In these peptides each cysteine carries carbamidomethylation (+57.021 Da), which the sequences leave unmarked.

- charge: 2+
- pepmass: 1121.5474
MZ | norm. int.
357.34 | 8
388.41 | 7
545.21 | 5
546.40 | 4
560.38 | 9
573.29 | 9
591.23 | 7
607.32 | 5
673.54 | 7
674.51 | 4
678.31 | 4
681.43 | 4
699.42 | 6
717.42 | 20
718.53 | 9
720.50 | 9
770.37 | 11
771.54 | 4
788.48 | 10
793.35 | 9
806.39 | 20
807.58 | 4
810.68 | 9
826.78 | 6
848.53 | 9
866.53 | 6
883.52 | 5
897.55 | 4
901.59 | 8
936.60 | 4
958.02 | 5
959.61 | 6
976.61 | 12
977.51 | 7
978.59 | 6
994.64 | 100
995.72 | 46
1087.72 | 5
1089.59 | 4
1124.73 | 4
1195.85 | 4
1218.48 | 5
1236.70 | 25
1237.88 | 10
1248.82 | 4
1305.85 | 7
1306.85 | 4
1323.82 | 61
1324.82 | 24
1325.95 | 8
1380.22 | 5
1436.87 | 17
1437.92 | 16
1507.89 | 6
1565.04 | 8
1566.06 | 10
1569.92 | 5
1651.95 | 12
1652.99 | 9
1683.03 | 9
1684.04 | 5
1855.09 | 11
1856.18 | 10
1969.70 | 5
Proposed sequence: [Formyl]-SGTTSESGALSLEPSHIGDLQK [0.40]; alternatively S[Formyl]GTTSESGALSLEPSHIGDLQK [0.20]; alternatively SGTTS[Formyl]ESGALSLEPSHIGDLQK [0.10]; alternatively SGTT[Formyl]SESGALSLEPSHIGDLQK [0.10]; alternatively none of these [0.20]
Localization is not certain.
Precursor neutral mass: 2241.080 Da
Marked peaks for the first candidate:
ion	m/z
y9	994.64
y12	1323.82
y9 13C	995.72
y11	1236.70
y12 13C	1324.82
b9	806.39
b8-H2O	717.42
y13	1436.87
y13 13C	1437.92
y16	1651.95
y9-H2O	976.61
b19	1855.09
b9-H2O	788.48
b19 13C	1856.18
y11 13C	1237.88
y5	560.38
y7	810.68
b6-H2O	573.29
b8-H2O 13C	718.53
y16 13C	1652.99
b17	1683.03
b10-H2O	901.59
b4-H2O	357.34
y15	1565.04
y12-H2O	1305.85
y6	673.54
b6	591.23
y3	388.41
y14	1507.89
y16^2+	826.78
b17 13C	1684.04
b16	1569.92
y12-H2O 13C	1306.85
b13	1248.82
b7	678.31
y8	897.55
b9 13C	807.58

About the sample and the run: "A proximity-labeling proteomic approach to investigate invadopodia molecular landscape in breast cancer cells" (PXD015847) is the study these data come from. The sample analysed here came from Homo sapiens. Digestion was done with trypsin. Instrument for these spectra: LTQ Orbitrap Velos. Fragment tolerance: 0.5 m/z.